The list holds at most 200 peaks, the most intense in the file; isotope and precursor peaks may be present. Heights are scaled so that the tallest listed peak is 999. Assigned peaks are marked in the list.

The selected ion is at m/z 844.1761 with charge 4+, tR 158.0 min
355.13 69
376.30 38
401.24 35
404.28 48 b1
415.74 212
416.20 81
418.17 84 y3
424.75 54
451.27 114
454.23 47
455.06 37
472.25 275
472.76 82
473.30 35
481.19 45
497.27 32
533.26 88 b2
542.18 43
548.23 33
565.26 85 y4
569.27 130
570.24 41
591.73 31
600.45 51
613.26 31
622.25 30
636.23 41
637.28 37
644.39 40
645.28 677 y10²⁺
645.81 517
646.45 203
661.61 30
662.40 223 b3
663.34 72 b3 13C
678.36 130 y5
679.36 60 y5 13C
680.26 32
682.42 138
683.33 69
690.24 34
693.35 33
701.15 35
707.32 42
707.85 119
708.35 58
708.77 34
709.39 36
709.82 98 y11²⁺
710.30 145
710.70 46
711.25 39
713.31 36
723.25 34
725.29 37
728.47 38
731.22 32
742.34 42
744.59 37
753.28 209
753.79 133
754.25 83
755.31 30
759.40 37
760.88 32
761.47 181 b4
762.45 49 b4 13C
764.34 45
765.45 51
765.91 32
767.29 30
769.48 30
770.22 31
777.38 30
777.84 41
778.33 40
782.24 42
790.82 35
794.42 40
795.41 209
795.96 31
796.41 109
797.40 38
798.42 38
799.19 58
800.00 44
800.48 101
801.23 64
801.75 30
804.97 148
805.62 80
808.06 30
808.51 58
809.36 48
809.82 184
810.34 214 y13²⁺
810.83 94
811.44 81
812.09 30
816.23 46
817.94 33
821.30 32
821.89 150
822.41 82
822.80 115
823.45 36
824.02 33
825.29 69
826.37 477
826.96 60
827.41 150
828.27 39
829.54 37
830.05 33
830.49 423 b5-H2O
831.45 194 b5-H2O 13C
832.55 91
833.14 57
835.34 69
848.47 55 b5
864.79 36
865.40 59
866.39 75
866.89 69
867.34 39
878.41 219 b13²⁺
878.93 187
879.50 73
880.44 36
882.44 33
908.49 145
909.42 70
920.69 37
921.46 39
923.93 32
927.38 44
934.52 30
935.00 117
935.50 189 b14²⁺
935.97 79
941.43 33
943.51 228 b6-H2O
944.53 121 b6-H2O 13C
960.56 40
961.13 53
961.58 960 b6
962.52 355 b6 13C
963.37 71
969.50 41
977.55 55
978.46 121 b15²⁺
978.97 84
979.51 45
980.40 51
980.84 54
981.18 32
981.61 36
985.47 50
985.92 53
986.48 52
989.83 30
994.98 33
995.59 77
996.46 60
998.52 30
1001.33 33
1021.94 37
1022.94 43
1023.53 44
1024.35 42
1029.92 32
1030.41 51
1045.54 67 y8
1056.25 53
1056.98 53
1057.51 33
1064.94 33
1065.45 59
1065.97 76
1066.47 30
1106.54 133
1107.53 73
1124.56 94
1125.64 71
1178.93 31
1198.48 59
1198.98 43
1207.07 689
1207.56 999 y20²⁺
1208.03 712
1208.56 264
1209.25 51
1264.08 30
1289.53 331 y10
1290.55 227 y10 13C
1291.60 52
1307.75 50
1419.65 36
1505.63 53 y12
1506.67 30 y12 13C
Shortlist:
#1 [+304.2071]-VEEVSLPEQVDIIISEPM[+15.9949]GYM[+15.9949]LFNER - 0.99
Mods: a TMTpro tag on the N-terminus, oxidation on M18 and oxidation on M21; Chemical formula: C143[13C]7H238N32[15N]2O49S2; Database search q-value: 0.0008; Protein match: Histone-arginine methyltransferase CARM1 (CARM1, Q86X55); Observed mass: 3372.675 Da; Order taken from the database: P7-I13, P17-M18, G19-M21, N24-R26

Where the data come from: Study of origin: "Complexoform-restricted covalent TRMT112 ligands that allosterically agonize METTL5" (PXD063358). organism=Homo sapiens. Recorded for this sample: strain: Ramos; material: cells; extract: streptavidin enrichment of probe-labelled proteins (protein-directed ABPP); method: TMT multiplex, MS3, Orbitrap; multiplexed conditions: DMSO or competitors FWG-1A, FWG-1B, FWG-2A, FWG-2B (50 µM, 3 h) followed by alkyne probes FWG-3A, FWG-3B, FWG-4A, FWG-4B (10 µM, 1 h); fraction: 06. Digestion of the proteins employed trypsin. MS/MS fragmentation: CID. MS2 resolution: low (0.5 m/z tolerance).